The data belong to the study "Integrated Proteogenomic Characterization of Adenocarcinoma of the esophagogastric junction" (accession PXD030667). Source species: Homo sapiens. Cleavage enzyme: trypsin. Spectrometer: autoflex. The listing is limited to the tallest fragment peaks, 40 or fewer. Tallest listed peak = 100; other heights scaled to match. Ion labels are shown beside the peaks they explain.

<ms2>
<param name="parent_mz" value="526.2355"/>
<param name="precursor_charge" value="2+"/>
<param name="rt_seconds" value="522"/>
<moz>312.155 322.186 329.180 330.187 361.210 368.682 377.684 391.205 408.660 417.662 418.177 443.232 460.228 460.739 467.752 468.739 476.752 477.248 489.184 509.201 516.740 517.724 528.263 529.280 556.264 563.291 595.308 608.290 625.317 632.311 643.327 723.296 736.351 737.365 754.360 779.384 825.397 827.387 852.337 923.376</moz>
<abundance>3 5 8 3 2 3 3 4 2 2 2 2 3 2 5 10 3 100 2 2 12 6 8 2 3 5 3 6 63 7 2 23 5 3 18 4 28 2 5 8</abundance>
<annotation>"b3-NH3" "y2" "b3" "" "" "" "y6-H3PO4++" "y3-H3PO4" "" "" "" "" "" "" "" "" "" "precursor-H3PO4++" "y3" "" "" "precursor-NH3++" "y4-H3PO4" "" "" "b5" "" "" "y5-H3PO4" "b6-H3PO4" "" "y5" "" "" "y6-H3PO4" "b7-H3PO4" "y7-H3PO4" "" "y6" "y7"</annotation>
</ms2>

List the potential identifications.
KAEPHS(ph)FR
Estimated confidence: high, 99%

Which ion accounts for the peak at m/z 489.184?
Ion y3 is the peak at m/z 489.184: the last 3 residues (SFR), charge 1+.

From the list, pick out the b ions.
b3 and b5.

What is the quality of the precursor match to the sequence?
The error is -7.9 ppm, given a calculated m/z of 526.2397.